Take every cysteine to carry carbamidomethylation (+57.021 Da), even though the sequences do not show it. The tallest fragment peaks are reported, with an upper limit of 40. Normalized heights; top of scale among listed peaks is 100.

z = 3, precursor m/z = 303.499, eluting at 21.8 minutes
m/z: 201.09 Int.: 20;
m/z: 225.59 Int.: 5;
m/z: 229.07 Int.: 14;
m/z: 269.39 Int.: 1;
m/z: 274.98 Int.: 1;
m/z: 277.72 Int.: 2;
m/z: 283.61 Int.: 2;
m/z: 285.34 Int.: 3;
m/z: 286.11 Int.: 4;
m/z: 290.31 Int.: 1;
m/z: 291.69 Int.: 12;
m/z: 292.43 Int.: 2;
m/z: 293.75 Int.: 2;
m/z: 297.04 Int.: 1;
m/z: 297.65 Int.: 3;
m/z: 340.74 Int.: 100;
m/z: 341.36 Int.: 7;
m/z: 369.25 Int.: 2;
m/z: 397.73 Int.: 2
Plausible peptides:
* DITEFKR (very strong)
Modified residues: none; Theoretical neutral mass: 907.4763 Da; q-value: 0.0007; Stretches of unproven order: D1-I2, T3-R7
Peak assignments: a(2) 201.09 | b(2) 229.07 | y(2)-NH3 286.11 | prec-H2O+++ 297.65 | y(5)++ 340.74

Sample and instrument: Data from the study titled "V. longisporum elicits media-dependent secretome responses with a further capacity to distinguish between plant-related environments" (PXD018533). Taxon: Verticillium longisporum. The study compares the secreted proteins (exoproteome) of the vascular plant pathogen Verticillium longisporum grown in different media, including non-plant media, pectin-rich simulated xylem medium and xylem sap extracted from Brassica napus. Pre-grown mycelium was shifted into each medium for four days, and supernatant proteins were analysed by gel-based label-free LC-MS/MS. Sample conditions: strain: Vl43; material: culture supernatant (exoproteome); medium: simulated xylem medium; time: 4 days in test medium after 4 days pre-culture. The enzyme used for digestion was trypsin. The measurements used LTQ Orbitrap Velos as the mass spectrometer and CID for fragmentation. Fragment m/z values are accurate only to about 0.5.